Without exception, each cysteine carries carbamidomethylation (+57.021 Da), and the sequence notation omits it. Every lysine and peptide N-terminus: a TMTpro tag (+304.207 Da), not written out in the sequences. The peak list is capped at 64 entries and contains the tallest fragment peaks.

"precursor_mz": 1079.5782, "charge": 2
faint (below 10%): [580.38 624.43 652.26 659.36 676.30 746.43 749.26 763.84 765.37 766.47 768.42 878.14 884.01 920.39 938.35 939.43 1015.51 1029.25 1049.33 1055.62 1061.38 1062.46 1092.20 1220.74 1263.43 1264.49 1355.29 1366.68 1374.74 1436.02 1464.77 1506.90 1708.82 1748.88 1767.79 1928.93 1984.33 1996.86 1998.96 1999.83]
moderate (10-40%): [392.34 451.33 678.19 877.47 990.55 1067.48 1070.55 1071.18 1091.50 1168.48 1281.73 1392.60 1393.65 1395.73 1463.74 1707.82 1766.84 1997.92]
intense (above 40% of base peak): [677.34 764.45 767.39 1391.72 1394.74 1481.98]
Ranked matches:
* SPYDGNETLLSPEK, almost certain
Modifications: only the fixed ones
Precursor mass error: -1.5 ppm
Matched intensity: 80%
Bonds covered: 11 of 13
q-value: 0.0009
Protein: Queuine tRNA-ribosyltransferase catalytic subunit 1 (QTRT1, Q9BXR0)
Protein's organism: Homo sapiens
Neutral mass: 2157.142 Da
Order not fixed by the main ion series: P2-Y3, G5-N6
Peak identities: b1 = 392.34 | y1 = 451.33 | y2 = 580.38 | a3 = 624.43 | b3 = 652.26 | y3-18 = 659.36 | y3 = 677.34 | y3 M+1 = 678.19 | y4-18 = 746.43 | b4-18 = 749.26 | y4 = 764.45 | y4 M+1 = 765.37 | b4 = 767.39 | b4 M+1 = 768.42 | y5 = 877.47 | y13^2+ = 884.01 | b6-18 = 920.39 | b6 = 938.35 | b6 M+1 = 939.43 | y6 = 990.55 | b7-18 = 1049.33 | b7 = 1067.48 | precursor-18^2+ = 1070.55 | y7 = 1091.50 | b8 = 1168.48 | y8 = 1220.74 | b9 = 1281.73 | a10 = 1366.68 | y10-17 = 1374.74 | y10 = 1391.72 | y10 M+1 = 1392.60 | b10 = 1394.74 | b10 M+1 = 1395.73 | b11-18 = 1463.74 | b11-18 M+1 = 1464.77 | y11 = 1506.90 | b13 = 1707.82 | b13 M+1 = 1708.82 | y13-18 = 1748.88 | y13 = 1766.84 | y13 M+1 = 1767.79

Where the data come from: Species of origin: Homo sapiens. The study maps ERK-dependent protein and phosphosite changes in KRAS mutant pancreatic cancer cell lines treated with the selective ERK1/2 inhibitor SCH772984 or DMSO for 1 and 24 h. Each cell line forms one TMTpro 16-plex set (quadruplicates per condition and time), fractionated by high-pH reversed phase and analysed for global proteome and Fe-NTA/TiO2-enriched phosphoproteome. The protease used was trypsin. Which instrument and fragmentation? Orbitrap Fusion Lumos and CID. Fragments were measured at unit resolution, so match them within 0.5 m/z.